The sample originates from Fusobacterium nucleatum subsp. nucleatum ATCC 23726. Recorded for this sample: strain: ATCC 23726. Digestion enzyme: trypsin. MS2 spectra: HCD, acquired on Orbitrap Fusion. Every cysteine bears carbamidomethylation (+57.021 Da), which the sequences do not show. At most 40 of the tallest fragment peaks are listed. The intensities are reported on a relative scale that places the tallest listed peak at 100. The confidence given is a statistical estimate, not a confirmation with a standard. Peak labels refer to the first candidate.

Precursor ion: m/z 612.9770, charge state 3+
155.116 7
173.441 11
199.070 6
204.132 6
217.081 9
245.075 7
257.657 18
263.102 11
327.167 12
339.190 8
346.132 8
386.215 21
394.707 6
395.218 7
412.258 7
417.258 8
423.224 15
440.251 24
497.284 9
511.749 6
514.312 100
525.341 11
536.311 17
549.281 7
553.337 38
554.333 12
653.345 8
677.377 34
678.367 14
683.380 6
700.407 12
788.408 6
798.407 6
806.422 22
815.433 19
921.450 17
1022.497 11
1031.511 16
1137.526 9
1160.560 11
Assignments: 417.258 -> y3, 514.312 -> y4, 257.657 -> y4^2, 677.377 -> y5, 339.190 -> y5^2, 806.422 -> y6, 921.450 -> y7, 1022.497 -> y8, 511.749 -> y8^2, 1137.526 -> y9, 155.116 -> b1, 327.167 -> b3, 440.251 -> b4, 553.337 -> b5, 700.407 -> b6, 815.433 -> b7, 1031.511 -> b9, 1160.560 -> b10, 497.284 -> y4-NH3, 788.408 -> y6-H2O, 394.707 -> y6-H2O^2, 423.224 -> b4-NH3, 536.311 -> b5-NH3, 683.380 -> b6-NH3, 798.407 -> b7-NH3, 412.258 -> a4, 525.341 -> a5, 199.070 -> DT-H2O internal, 217.081 -> DT internal, 263.102 -> FD internal
Sequence: [Delta:H(2)C(2)]-KGDIIFDTDEYPNRK, probable
Mods: an acetaldehyde adduct on the N-terminus; Theoretical neutral mass: 1835.9054 Da; Explained intensity: 83%; Cleavages seen: 11 of 14; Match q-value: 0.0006; Protein match: Acetyl-CoA C-acetyltransferase (atoB, D5RE94); Protein's organism: Fusobacterium nucleatum